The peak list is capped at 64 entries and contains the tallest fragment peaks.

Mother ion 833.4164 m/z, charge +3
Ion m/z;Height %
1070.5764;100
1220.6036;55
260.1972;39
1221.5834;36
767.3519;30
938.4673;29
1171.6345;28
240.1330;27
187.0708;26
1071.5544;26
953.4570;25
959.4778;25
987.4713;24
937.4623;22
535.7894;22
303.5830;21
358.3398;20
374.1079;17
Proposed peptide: AC[Propionamide]VVHGSDLKDMTPEQLDDILK, 0.60
Measured neutral mass: 2497.227 Da
Peaks accounted for:
mz,ion
260.1972,y2
1070.5764,y9
535.7894,y9²⁺
1171.6345,y10
959.4778,y17²⁺
953.4570,b9

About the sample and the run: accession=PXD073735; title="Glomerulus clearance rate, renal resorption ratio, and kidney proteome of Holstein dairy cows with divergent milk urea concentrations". Source organism: Bos taurus. Recorded for this sample: strain: German Holstein; material: kidney cortex and medulla; medium: total mixed ration, 15% crude protein. The proteins had been digested by trypsin. Mass spectrometer: Q Exactive HF.